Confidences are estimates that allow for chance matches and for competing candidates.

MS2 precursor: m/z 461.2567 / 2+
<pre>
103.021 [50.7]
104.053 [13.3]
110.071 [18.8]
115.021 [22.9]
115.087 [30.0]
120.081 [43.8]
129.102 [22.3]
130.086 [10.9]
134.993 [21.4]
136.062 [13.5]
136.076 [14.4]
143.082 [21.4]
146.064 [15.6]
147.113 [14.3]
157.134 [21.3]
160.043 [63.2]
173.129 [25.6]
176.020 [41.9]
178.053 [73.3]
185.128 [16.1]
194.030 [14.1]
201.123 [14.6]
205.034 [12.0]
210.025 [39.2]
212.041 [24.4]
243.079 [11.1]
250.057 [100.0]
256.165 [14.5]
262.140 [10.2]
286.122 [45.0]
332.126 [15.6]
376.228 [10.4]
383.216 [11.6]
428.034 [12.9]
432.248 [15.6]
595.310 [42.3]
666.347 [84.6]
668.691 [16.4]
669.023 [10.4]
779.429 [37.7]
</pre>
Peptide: AAIAYGLDK
How sure: 0.65
Could also be: AALAYGLDK, 0.30
Peak identities (best match):
<pre>
103.021 [50.7] unknown
104.053 [13.3] unknown
110.071 [18.8] unknown
115.021 [22.9] unknown
115.087 [30.0] a2
120.081 [43.8] unknown
129.102 [22.3] y1-H2O
130.086 [10.9] y1-NH3
134.993 [21.4] unknown
136.062 [13.5] unknown
136.076 [14.4] Imm-Y
143.082 [21.4] b2
146.064 [15.6] unknown
147.113 [14.3] y1
157.134 [21.3] unknown
160.043 [63.2] unknown
173.129 [25.6] unknown
176.020 [41.9] unknown
178.053 [73.3] unknown
185.128 [16.1] unknown
194.030 [14.1] unknown
201.123 [14.6] unknown
205.034 [12.0] unknown
210.025 [39.2] unknown
212.041 [24.4] unknown
243.079 [11.1] unknown
250.057 [100.0] unknown
256.165 [14.5] b3
262.140 [10.2] y2
286.122 [45.0] unknown
332.126 [15.6] unknown
376.228 [10.4] unknown
383.216 [11.6] unknown
428.034 [12.9] unknown
432.248 [15.6] y4
595.310 [42.3] y5
666.347 [84.6] y6
668.691 [16.4] unknown
669.023 [10.4] unknown
779.429 [37.7] y7
</pre>

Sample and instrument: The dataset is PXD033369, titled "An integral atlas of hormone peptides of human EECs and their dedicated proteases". Taxonomy: Homo sapiens. Human ileum-derived organoids with doxycycline-inducible NEUROG3 were differentiated into enteroendocrine cells to study prohormone processing. CRISPR-Cas9 knockouts of hormone-processing proteases (PCSK1, PCSK2, PCSK1/PCSK2, CPE, CPB1 and others) were compared with parental and wild-type sibling clones by peptidomics of intracellular lysates and stimulated secretomes, in technical triplicates. Lysates: urea lysis, methanol/chloroform peptide extraction; supernatants acidified. Reduction/alkylation, Oasis HLB SPE. Nano-LC C18 (Poroshell 50 cm), 95 min gradient, Orbitrap Exploris 480 DDA, stepped HCD. The sample: genotype: CPE knockout. The proteins underwent trypsin digestion. For these measurements the instrument was Orbitrap Exploris 480.